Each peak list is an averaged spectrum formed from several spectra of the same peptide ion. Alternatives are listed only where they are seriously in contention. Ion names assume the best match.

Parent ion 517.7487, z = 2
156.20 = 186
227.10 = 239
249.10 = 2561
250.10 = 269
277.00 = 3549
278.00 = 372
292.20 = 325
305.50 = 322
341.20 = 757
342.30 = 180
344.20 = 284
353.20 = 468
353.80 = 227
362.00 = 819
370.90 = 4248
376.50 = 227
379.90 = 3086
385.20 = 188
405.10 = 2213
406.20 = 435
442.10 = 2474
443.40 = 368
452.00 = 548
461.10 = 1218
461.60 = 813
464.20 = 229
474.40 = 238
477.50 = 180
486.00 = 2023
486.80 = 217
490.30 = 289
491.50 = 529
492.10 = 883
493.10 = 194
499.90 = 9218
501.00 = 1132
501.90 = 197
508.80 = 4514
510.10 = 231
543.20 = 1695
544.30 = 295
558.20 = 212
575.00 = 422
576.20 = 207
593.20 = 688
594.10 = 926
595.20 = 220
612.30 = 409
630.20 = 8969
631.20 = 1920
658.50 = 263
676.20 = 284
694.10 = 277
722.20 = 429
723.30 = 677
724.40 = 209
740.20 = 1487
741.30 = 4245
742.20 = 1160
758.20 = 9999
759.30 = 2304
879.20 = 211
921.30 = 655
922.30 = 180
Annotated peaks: 758.20 [y7]; 630.20 [y6]; 508.80 [precursor-H2O^2]; 277.00 [b2]; 379.90 [y7^2]; 249.10 [a2]; 442.10 [y4]; 759.30 [y7 M+1]; 405.10 [b3]; 631.20 [y6 M+1]; 543.20 [y5]; 740.20 [y7-H2O]; 461.10 [y8^2]; 492.10 [b4]; 341.20 [y3]; 593.20 [b5]; 921.30 [y8]; 406.20 [b3 M+1]; 544.30 [y5 M+1]; 676.20 [b6-H2O]; 694.10 [b6]; 227.10 [y2]; 464.20 [a4]; 879.20 [b8]; 493.10 [b4 M+1]; 922.30 [y8 M+1]
Rank 1: IYQSTTNAH
How sure: firm, 99%
Modified residues: none
Elemental formula: C44H67N13O16
Calculated monoisotopic mass: 1033.4829 Da
Intensity explained: 61%
Source protein: Succinate dehydrogenase flavoprotein subunit (sdhA, P0AC41)

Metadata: The sample material stems from Escherichia coli. Fragmentation method: CID. Low-resolution MS/MS; allow 0.5 m/z on fragment masses.